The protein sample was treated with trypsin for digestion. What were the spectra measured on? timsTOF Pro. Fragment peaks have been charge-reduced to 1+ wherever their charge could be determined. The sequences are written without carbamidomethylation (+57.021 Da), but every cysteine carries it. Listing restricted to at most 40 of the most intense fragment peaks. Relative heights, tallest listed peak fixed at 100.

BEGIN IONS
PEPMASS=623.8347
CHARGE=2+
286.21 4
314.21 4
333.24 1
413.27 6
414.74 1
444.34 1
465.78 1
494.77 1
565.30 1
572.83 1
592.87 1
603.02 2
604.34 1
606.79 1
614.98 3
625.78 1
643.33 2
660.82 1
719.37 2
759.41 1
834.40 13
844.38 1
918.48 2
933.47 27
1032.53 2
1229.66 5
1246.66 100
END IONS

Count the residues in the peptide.
The peptide has 10 residues.

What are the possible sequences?
#1 K(+86.04)VVDDTNITR - probable, 90%

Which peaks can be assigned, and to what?
a2: 286.21
b2: 314.21
b3: 413.27
y5: 604.34
b5: 643.33
y6: 719.37
y7: 834.40
y8: 933.47
y9: 1032.53
p: 1246.66

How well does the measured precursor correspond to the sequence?
Referenced to the computed m/z of 623.8355, the error is -1.3 ppm.

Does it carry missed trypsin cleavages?
Missed sites: 0.

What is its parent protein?
Keratin, type I cytoskeletal 18 (Krt18, P05784), residues 180 to 189.